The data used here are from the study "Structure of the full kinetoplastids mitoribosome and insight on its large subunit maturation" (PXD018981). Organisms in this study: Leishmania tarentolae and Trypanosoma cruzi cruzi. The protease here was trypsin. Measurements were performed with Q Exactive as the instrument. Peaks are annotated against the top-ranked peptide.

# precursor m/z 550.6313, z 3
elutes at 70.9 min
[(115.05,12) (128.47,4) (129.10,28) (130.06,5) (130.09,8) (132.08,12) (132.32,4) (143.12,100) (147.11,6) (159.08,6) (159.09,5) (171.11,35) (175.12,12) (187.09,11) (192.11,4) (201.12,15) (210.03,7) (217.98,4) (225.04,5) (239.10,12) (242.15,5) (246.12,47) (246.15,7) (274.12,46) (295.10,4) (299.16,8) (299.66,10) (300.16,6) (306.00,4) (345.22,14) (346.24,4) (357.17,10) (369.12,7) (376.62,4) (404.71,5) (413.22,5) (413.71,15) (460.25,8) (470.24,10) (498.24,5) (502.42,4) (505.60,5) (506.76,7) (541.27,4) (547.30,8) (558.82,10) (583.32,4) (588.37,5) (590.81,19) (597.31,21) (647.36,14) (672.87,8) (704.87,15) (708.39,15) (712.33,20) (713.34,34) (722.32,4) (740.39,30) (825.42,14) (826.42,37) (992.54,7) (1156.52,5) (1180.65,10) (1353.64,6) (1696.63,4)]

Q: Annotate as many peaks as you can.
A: y1-H2O = 129.10; y1-NH3 = 130.09; a2 = 143.12; y1 = 147.11; b2 = 171.11; b3 = 242.15; internal LAD = 300.16; b4 = 357.17; y9++ = 547.30; y10-CH4SO++ = 558.82; y5 = 588.37; y10++ = 590.81; y11++ = 647.36; y12-CH4SO++ = 672.87; y12++ = 704.87; y13-CH4SO++ = 708.39; y13++ = 740.39; y8 = 992.54

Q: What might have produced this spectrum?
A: GLADISTEM(ox)KELAKK (confidence 99%)
Probable second peptide in the scan: SWLDHDVAR (2+, m/z 549.77): y1 = 175.12; b2 = 274.12; y3 = 345.22; y4 = 460.25; y5 = 597.31; y7 = 825.42